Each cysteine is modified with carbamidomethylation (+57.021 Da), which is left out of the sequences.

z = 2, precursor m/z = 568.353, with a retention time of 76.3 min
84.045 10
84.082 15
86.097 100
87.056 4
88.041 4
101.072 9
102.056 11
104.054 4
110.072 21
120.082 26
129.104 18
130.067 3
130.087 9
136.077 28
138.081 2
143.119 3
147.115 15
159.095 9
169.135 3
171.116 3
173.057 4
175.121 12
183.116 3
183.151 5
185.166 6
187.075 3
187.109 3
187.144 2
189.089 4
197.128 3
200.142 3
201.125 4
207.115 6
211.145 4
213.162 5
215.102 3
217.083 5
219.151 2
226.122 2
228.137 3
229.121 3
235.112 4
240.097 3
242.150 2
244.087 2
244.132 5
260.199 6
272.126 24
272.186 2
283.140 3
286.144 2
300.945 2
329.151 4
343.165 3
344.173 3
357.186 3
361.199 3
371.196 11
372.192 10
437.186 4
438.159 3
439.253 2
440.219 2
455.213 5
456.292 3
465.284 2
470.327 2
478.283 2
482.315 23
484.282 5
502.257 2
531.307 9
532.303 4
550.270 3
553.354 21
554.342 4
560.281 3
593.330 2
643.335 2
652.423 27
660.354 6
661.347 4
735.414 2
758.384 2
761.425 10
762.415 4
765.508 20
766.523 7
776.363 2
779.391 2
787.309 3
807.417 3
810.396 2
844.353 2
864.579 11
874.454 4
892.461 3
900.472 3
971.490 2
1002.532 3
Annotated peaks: immonium L/I at 86.097 | a1 at 88.041 | b2 at 173.057 | y1 at 175.121 | a3 at 244.132 | b3 at 272.126 | b4 at 371.196 | y4-NH3 at 465.284 | y4 at 482.315 | b5 at 484.282 | y5 at 553.354 | y6 at 652.423 | y7 at 765.508 | y8 at 864.579
Possible sequences: {"DGVVLVAPPLR": 0.99}
PTMs: none | Molecular formula: C52H90N14O14 | Calculated monoisotopic mass: 1134.6761 Da | Share of listed intensity explained: 38% | Organism: Homo sapiens | Termini: one end was not made by the enzyme | Order not fixed by the main ion series: D1-G2, P8-L10

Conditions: Species sampled: Homo sapiens. The sample: strain: HK-2; material: cells. Digestion enzyme: trypsin. Peptides were fragmented with HCD and the spectra were recorded on Q Exactive.